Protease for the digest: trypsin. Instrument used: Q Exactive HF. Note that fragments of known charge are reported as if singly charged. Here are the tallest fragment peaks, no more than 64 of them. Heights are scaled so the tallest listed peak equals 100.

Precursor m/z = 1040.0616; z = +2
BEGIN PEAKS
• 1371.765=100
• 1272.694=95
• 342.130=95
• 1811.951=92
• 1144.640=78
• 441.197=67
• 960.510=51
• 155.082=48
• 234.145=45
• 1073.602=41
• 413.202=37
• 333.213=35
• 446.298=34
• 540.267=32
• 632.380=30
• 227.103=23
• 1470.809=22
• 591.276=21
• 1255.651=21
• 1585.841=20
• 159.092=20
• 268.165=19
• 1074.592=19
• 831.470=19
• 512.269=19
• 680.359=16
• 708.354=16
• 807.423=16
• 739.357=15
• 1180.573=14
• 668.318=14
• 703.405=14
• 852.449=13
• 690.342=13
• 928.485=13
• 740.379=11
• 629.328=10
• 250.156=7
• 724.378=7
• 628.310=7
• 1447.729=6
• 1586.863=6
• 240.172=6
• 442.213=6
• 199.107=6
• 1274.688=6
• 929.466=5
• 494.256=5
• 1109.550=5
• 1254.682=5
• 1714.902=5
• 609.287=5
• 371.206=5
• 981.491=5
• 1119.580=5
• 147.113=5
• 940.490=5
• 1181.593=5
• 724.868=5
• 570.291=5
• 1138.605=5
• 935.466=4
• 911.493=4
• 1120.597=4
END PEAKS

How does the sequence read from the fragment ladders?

The precursor m/z of 1040.0616 at charge 2+ translates to a neutral mass of 2078.109 Da.

y ions, from the C-terminus, starting at water plus a proton (19.018):
y1 147.113: +128.095 = K
y2 234.145: +87.032 = S
y3 333.213: +99.068 = V
y4 446.298: +113.085 = L/I
y5 632.380: +186.082 = W
y6 703.405: +71.025 = A
y7 831.470: +128.065 = Q
y8 960.510: +129.040 = E
y9 1073.602: +113.092 = L/I
y10 1144.640: +71.038 = A
y11 1272.694: +128.054 = Q
y12 1371.765: +99.071 = V
y14 1585.841: +214.076 = a gap consistent with D + V
y15 1714.902: +129.061 = E
y16 1811.951: +97.049 = P
Step from the final y ion to the whole peptide (MH+): 267.16 = a gap, left open

The b series is read from the N-terminus and starts from a proton (1.007):
b2 155.082: +154.075 = a gap consistent with G + P
b3 268.165: +113.083 = L/I
b5 494.256: +226.091 = a gap consistent with E + P
b6 609.287: +115.031 = D
b7 708.354: +99.067 = V
b8 807.423: +99.069 = V
b9 935.466: +128.043 = Q
b 1447.729: +512.263 = a gap, left open

These singly charged ions give only part of the sequence: (154.075 Da)LPEDVVQALEQAWLVSK. L stands for leucine or isoleucine, which have the same mass.

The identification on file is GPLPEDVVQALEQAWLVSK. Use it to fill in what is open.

GP accounts for the 154.075 gap (calc. 154.074).
Its calculated mass is 2078.105 Da, and the precursor gives 2078.109.

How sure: secure
Assigned peaks:
ion	m/z
y_12	1371.765
y_11	1272.694
int. PED	342.130
y_16	1811.951
y_10	1144.640
int. PEDV	441.197
y_8	960.510
b_2	155.082
y_2	234.145
y_9	1073.602
y_3	333.213
y_4	446.298
int. PEDVV	540.267
y_5	632.380
int. PE	227.103
y_13	1470.809
b_6-H2O	591.276
y_11-NH3	1255.651
y_14	1585.841
W immonium	159.092
b_3	268.165
y_7	831.470
a_7	680.359
b_7	708.354
b_8	807.423
y_6	703.405
b_7-H2O	690.342
b_3-H2O	250.156
b_14	1447.729
a_3	240.172
int. PE-CO	199.107
b_5	494.256
y_11-H2O	1254.682
y_15	1714.902
b_6	609.287
int. AWL	371.206
y_1	147.113
b_9	935.466